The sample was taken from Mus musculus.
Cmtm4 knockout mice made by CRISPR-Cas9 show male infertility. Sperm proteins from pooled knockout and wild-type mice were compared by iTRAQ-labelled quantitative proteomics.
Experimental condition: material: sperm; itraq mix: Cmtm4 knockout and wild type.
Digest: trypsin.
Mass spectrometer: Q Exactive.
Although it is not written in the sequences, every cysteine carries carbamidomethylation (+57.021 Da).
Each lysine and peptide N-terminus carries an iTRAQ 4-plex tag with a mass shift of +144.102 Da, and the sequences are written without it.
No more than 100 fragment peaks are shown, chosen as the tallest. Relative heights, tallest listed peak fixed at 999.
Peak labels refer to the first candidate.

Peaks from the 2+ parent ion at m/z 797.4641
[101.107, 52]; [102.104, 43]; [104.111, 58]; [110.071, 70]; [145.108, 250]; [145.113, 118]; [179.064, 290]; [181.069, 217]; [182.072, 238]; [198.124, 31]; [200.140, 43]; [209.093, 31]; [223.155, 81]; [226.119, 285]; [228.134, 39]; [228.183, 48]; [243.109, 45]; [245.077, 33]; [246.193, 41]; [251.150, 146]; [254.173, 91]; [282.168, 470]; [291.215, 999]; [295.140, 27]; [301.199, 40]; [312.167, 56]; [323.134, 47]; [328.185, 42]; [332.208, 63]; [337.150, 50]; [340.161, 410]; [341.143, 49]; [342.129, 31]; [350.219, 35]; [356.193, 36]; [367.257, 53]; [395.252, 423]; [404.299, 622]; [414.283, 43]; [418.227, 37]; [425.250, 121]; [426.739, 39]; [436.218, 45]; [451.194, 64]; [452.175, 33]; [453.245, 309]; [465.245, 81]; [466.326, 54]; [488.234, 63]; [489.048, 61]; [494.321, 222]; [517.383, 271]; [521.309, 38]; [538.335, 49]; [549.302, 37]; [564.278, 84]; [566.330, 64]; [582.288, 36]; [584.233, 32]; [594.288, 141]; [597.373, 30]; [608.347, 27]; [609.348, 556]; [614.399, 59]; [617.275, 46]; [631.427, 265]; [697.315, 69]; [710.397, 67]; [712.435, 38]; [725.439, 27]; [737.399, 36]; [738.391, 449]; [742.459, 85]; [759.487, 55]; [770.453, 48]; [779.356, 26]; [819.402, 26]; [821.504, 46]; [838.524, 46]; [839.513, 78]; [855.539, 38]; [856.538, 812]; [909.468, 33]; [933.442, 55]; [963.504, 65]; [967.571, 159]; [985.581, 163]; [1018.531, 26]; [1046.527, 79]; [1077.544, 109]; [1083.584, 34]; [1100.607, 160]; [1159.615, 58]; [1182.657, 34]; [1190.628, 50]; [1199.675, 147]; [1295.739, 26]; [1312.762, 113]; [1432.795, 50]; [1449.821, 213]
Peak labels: y1 +K at 291.215, y2 +I at 404.299, y3 +L at 517.383, y4 +N at 631.427, y5 +Q at 759.487, y6 +P at 856.538, y7 +E at 985.581, y8 +D at 1100.607, y9 +V at 1199.675, y10 +L at 1312.762, b1 +H at 282.168, b2 +L at 395.252, b3 +V at 494.321, b4 +D at 609.348, b5 +E at 738.391, b6++ +P at 418.227, b7 +Q at 963.504, b8 +N at 1077.544, b9 +L at 1190.628, y4-NH3 at 614.399, y5-NH3 at 742.459, y6-NH3 at 839.513, y7-H2O at 967.571, y8-NH3 at 1083.584, y9-NH3 at 1182.657, y10-NH3 at 1295.739, a1 at 254.173, a2 at 367.257, a3 at 466.326, a5 at 710.397, internal PQ-CO at 198.124, internal NL-CO at 200.140, internal PQ at 226.119, internal NL at 228.134, internal QN at 243.109, internal DE at 245.077, internal LVD at 328.185, internal PQN at 340.161, internal DEP at 342.129, internal QNL at 356.193, internal PQNL at 453.245, internal PQNLI at 566.330, immonium H at 110.071, tag ion at 145.108
Suggested sequence: HLVDEPQNLIK
Match probability: 99%
Also possible: none found
Formula: C66[13C]6H120N18[15N]2O20
Calculated monoisotopic mass: 1592.9130 Da
Explained intensity: 69%
Bonds covered: 10 of 10
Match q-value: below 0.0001
Organism: Bos taurus
Order not fixed by the main ion series: none